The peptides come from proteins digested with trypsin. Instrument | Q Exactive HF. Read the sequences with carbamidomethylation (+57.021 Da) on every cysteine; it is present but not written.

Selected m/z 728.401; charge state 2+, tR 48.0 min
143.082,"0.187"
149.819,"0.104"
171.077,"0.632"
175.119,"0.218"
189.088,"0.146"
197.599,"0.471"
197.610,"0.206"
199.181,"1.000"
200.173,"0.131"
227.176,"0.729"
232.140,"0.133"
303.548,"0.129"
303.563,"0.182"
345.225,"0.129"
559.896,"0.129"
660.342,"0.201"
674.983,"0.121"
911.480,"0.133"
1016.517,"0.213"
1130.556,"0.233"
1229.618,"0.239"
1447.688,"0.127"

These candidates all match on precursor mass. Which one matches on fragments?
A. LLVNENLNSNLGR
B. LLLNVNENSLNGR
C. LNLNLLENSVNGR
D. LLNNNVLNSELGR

Answer: A, LLVNENLNSNLGR. Compare the matched b and y ions: 8 for A, 5 for B, 2 for C and 5 for D.

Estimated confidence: confident
Identified fragments: y1 = 175.119, y2 = 232.140, y3 = 345.225, y6 = 660.342, y9 = 1016.517, y10 = 1130.556, y11 = 1229.618, b2 = 227.176, a2 = 199.181